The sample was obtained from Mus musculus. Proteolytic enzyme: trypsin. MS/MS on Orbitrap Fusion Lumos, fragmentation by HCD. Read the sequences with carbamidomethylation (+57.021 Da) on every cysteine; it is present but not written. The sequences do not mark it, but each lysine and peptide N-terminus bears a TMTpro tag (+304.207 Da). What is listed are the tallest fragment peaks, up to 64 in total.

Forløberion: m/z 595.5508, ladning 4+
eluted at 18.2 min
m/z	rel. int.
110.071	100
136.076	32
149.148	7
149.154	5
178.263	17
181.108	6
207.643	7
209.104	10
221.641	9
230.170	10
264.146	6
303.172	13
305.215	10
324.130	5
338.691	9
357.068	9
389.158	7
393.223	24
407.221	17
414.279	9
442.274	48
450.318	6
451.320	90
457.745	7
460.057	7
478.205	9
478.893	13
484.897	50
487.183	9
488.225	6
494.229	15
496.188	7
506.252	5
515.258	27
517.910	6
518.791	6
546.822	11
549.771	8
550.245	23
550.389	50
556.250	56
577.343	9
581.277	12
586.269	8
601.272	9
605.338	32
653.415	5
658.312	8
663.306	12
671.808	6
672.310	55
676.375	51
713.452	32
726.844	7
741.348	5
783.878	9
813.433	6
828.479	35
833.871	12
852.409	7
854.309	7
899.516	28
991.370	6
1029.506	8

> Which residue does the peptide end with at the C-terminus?
That is lysine (K).

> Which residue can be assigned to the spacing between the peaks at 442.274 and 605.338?
A residue mass of 163.063, that of tyrosine (Y), matches the observed gap of 163.064.

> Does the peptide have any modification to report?
No modifications to list.

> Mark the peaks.
451.320 y1+; 550.389 y2+; 713.452 y3+; 828.479 y4+; 899.516 y5+; 518.791 y6++; 783.878 y11++; 852.409 y12++; 442.274 b1+; 221.641 b1++; 605.338 b2+; 303.172 b2++; 676.375 b3+; 338.691 b3++; 813.433 b4+; 407.221 b4++; 457.745 b5++; 1029.506 b6+; 515.258 b6++; 672.310 b9++; 494.229 b10+++; 517.910 b11+++; 833.871 b12++; 556.250 b12+++; 506.252 b6-H2O++; 586.269 b7-H2O++; 663.306 b9-H2O++; 414.279 a1+; 577.343 a2+; 181.108 int AH-CO; 209.104 int AH; 324.130 int HAD; 478.205 int PGHAD; 110.071 imm(H); 136.076 imm(Y); 305.215 tag ion

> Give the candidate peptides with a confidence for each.
1. HYAHTDCPGHADYVK (firm)